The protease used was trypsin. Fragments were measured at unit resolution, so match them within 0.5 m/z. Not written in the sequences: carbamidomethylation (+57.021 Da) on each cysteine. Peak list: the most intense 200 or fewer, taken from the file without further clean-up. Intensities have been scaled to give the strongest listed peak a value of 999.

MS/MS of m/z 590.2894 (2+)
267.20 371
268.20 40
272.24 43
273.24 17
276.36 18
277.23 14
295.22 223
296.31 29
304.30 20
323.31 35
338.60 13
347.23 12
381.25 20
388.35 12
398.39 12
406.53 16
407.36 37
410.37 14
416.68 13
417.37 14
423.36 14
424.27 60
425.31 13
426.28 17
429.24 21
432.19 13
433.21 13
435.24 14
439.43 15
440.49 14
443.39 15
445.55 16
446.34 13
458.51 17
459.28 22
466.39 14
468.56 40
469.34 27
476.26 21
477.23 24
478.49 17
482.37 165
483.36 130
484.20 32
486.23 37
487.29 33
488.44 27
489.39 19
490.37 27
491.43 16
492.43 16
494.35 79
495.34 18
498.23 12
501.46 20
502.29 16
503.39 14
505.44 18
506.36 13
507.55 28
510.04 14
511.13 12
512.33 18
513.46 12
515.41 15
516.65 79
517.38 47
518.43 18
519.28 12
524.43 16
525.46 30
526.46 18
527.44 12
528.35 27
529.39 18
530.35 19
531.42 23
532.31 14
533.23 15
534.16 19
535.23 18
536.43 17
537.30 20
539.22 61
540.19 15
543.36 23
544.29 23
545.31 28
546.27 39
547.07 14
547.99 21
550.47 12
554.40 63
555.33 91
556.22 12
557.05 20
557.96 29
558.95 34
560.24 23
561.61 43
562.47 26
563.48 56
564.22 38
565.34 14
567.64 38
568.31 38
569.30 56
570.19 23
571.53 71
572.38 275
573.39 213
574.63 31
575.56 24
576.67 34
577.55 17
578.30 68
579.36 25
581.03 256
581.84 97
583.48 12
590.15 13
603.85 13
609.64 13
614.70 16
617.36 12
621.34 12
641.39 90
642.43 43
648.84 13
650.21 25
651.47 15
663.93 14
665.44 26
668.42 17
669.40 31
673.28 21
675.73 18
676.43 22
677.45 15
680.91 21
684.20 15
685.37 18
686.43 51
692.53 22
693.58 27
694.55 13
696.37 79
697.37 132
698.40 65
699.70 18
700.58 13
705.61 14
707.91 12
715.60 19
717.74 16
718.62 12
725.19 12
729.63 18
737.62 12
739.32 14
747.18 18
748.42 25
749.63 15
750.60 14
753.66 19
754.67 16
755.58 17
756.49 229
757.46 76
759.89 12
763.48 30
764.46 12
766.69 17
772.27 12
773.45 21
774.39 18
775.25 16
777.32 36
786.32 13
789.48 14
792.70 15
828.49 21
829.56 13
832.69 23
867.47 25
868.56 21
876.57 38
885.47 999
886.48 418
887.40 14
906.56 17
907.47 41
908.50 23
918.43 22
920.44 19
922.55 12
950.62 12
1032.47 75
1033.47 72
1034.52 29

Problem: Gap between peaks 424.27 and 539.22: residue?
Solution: The gap amounts to 114.95; the matching residue is aspartate (D) at residue mass 115.03.

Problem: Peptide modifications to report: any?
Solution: No reportable modification.

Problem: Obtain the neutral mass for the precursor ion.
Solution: 1178.564 Da [(m/z − 1.00728) × 2].

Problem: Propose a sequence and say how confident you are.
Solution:
- FFEDFSFLK (confidence 99%)

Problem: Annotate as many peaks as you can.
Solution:
| m/z | ion |
|---|---|
| 267.20 | a2 |
| 295.22 | b2 |
| 407.36 | y3 |
| 424.27 | b3 |
| 425.31 | b3 isotope |
| 494.35 | y4 |
| 495.34 | y4 isotope |
| 539.22 | b4 |
| 540.19 | b4 isotope |
| 581.03 | prec-H2O++ |
| 641.39 | y5 |
| 642.43 | y5 isotope |
| 756.49 | y6 |
| 757.46 | y6 isotope |
| 867.47 | y7-H2O |
| 885.47 | y7 |
| 886.48 | y7 isotope |
| 1032.47 | y8 |